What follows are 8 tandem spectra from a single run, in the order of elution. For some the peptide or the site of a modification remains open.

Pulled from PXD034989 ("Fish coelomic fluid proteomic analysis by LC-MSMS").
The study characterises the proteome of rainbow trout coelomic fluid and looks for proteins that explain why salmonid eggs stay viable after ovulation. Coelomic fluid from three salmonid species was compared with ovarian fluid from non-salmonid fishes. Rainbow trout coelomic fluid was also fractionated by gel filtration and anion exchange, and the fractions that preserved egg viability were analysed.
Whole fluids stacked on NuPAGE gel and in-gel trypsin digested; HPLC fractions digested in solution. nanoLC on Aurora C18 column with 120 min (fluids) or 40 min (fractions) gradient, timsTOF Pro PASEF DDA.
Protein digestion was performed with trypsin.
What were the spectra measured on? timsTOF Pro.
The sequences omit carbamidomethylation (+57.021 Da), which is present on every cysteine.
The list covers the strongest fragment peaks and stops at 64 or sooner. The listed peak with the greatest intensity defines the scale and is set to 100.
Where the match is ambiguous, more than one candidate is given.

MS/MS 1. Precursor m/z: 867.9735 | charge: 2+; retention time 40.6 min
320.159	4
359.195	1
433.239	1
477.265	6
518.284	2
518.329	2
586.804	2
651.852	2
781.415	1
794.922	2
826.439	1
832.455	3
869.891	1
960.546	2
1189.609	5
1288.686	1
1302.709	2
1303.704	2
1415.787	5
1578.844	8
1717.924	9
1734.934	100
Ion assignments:
b3+	320.159
y3-NH3+	359.195
b4+	433.239
y4+	477.265
y10-NH3++	586.804
y11++	651.852
y13-NH3++	781.415
b14++	794.922
y7+	832.455
y8+	960.546
y10+	1189.609
y11+	1302.709
y11+ isotope	1303.704
y12+	1415.787
y13+	1578.844
parent+	1734.934
Proposed sequence: GVYILNDKNQLTQTK
Posterior probability: 0.99
Other candidates: none found
Chemical formula: C76H127N21O25; Theoretical neutral mass: 1733.9312 Da; Mass error: +0.7 ppm; Explained intensity: 90%; Order taken from the database: G1-V2, N6-D7, N9-L11, T12-T14

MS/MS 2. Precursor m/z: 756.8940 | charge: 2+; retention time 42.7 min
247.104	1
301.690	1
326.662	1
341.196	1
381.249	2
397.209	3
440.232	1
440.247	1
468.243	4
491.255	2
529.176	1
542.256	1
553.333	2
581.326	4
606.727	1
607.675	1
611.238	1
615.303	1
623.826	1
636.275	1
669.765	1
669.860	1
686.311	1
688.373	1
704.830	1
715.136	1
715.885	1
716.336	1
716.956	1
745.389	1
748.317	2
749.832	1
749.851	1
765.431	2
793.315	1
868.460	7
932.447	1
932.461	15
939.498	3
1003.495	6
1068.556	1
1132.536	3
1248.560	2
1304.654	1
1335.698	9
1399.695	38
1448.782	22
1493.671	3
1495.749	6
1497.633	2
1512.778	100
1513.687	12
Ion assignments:
b4+	381.249
int(PGLE)	397.209
int(PGLEA)	468.243
a6+	553.333
b6+	581.326
y6+	688.373
y8-CH4SO+	868.460
y8+	932.461
y9-CH4SO+	939.498
y9+	1003.495
y10+	1132.536
y13-CH4SO+	1335.698
y13+	1399.695
parent+	1512.778
Proposed sequence: IPGLEAPM(+15.99)SQAQVR
Posterior probability: 0.90
Other candidates: none found
Chemical formula: C64H109N19O21S; Theoretical neutral mass: 1511.7766 Da; Mass error: -2.1 ppm; Explained intensity: 70%; Order taken from the database: P2-L4, P7-M8, S9-R14

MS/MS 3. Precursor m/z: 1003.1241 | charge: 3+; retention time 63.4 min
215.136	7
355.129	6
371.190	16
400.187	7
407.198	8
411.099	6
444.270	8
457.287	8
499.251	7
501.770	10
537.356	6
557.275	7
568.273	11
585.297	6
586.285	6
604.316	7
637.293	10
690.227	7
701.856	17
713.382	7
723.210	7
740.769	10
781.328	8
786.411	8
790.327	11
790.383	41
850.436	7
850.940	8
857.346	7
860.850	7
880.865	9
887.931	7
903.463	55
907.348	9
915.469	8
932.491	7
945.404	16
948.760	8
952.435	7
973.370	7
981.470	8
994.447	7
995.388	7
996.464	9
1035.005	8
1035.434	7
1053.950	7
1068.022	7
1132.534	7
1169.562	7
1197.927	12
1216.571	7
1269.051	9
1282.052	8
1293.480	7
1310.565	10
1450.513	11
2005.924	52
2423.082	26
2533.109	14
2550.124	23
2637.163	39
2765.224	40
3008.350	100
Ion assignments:
a2+	215.136
b3+	371.190
y8++	501.770
b5-H2O+	568.273
b5+	586.285
y14++	786.411
y6+	790.383
y15++	850.436
y15++ isotope	850.940
b7-H2O+	857.346
y7+	903.463
y23-NH3++	1310.565
y22-NH3+	2533.109
y22+	2550.124
y23+	2637.163
y24+	2765.224
Proposed sequence: ELQSQCESCGEQGLNGDLVITYDVHR
Posterior probability: 0.90
Other candidates: none found
Chemical formula: C123H195N37O47S2; Theoretical neutral mass: 3006.3447 Da; Mass error: +1.9 ppm; Explained intensity: 36%; Order taken from the database: E1-L2, C6-E11, G13-L18, T21-R26

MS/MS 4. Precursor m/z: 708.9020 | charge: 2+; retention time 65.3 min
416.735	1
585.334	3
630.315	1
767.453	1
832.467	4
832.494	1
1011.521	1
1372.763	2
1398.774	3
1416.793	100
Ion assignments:
y7++	416.735
b5+	585.334
y7+	832.467
parent+	1416.793
Proposed sequence: (+42.01)-TATLRPYLNAVR
Posterior probability: 0.60
Other candidates: none found

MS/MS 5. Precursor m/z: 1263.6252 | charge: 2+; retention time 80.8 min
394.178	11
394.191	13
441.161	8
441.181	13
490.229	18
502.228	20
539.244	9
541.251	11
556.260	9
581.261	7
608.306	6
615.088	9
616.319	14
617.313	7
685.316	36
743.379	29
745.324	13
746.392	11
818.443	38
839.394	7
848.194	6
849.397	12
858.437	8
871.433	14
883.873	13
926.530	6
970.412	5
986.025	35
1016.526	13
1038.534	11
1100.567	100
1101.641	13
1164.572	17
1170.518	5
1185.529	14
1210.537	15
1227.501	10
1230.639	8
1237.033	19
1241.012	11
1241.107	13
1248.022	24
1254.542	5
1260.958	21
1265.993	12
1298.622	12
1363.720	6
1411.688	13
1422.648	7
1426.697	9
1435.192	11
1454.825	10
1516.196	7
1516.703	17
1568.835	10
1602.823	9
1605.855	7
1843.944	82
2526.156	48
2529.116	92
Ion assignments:
y3+	394.178
y4-NH3+	490.229
b5-NH3+	539.244
b5+	556.260
y5+	608.306
y7+	818.443
y18++	986.025
y10+	1100.567
b11+	1185.529
b12+	1298.622
b13+	1426.697
y13+	1454.825
Proposed sequence: (-17.03)-QTELTQPGSM(+15.99)ILQPGQPLTLSCK
Posterior probability: 0.90
Other candidates: none found
Chemical formula: C108H180N28O37S2; Theoretical neutral mass: 2525.2506 Da; Mass error: -5.8 ppm; Explained intensity: 26%; Order taken from the database: Q1-T5, Q6-M10, P14-Q16, P17-L18, T19-L20, S21-K23

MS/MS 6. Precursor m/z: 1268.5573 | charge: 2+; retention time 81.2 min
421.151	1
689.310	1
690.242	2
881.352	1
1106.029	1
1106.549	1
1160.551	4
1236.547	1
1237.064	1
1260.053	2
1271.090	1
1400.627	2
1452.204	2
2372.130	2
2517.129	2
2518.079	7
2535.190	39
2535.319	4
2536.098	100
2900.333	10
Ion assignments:
b3+	421.151
y5+	689.310
b7-H2O+	881.352
y10+	1160.551
parent-NH3++	1260.053
parent+	2536.098
Proposed sequence: WM(+15.99)STFTEFGCIPVSSTYYTDK
Posterior probability: 0.60
Other candidates: none found

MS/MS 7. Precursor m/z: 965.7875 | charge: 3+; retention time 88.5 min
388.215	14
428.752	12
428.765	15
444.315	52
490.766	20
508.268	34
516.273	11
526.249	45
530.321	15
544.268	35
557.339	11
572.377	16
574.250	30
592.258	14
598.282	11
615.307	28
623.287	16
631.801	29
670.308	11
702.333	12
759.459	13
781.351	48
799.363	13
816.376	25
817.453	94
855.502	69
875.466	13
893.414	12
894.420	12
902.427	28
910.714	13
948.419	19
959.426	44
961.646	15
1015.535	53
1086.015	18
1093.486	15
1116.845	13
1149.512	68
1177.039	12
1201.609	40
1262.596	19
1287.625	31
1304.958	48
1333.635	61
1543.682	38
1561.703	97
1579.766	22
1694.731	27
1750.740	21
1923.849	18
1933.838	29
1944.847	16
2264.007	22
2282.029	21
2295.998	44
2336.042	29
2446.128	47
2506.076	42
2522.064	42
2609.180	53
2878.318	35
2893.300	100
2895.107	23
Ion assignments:
y4+	444.315
y8++	508.268
a5+	516.273
b5+	544.268
y5+	572.377
b6-NH3+	598.282
b6+	615.307
b7+	702.333
b8-NH3+	799.363
b8+	816.376
y7+	855.502
y16-H2O++	893.414
y16++	902.427
y8+	1015.535
b11+	1149.512
y10+	1201.609
b12+	1262.596
b13+	1333.635
b16+	1694.731
y20-NH3+	2264.007
Proposed sequence: QSTNIASNFEGLACNSGECPWQAILK
Posterior probability: 0.98
Other candidates: none found
Chemical formula: C123H191N35O42S2; Theoretical neutral mass: 2894.3327 Da; Mass error: +2.7 ppm; Explained intensity: 33%; Order taken from the database: Q1-I5, F9-E10, C14-S16, G17-E18, P20-W21, A23-K26

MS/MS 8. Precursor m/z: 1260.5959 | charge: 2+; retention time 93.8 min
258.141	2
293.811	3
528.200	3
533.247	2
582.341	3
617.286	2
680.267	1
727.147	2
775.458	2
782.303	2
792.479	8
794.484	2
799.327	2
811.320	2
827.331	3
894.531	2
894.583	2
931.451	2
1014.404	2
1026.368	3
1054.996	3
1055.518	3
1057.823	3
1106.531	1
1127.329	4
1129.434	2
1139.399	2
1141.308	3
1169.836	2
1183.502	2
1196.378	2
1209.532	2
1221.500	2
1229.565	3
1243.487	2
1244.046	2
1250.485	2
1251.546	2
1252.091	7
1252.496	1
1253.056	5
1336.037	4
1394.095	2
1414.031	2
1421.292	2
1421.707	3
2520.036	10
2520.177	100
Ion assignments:
y4+	582.341
y6-NH3+	775.458
y6+	792.479
a7+	799.327
b7+	827.331
y18++	1054.996
parent-NH3++	1252.091
parent+	2520.177
Proposed sequence: FYTDEGNWDLTGNNTPIFFIR
Posterior probability: 0.60
Other candidates: none found